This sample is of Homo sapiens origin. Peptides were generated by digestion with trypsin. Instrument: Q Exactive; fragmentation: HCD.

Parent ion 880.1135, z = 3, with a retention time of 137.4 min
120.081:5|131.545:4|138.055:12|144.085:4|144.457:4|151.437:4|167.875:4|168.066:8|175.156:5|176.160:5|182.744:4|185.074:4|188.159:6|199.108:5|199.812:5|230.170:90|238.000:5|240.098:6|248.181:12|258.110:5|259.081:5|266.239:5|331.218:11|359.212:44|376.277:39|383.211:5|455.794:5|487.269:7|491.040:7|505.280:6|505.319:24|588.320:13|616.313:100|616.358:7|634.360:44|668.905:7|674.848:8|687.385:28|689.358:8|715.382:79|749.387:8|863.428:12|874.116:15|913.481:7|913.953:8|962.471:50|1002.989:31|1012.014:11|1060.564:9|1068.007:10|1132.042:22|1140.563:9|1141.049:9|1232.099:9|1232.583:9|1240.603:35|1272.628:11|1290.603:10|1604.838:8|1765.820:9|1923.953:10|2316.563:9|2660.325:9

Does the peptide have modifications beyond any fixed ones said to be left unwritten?
Reportable modification: yes; a TMT 6/10/11-plex tag on the N-terminus and a TMT 6/10/11-plex tag on K18.

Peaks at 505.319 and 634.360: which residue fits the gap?
Peak-to-peak difference 129.041; matches glutamate (E), residue mass 129.043.

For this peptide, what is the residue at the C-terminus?
K, lysine.

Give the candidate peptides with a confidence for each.
[TMT6plex]-EQEVPTFTELSRENDEEK[TMT6plex]
Probability: 0.99

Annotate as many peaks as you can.
imm(F): 120.081
internal-PT: 199.108
intact tag: 230.170
internal-QE-H2O: 240.098
internal-QE: 258.110
a1: 331.218
b1: 359.212
y1: 376.277
b2: 487.269
y2: 505.319
a3: 588.320
b3: 616.313
y3: 634.360
y9^2+: 674.848
a4: 687.385
b4: 715.382
y4: 749.387
y5: 863.428
parent-H2O^3+: 874.116
b6: 913.481
y13^2+: 913.953
y14^2+: 962.471
b15^2+: 1002.989
y15^2+: 1012.014
b17^2+: 1132.042
y17^2+: 1140.563
b9-H2O: 1272.628
y14: 1923.953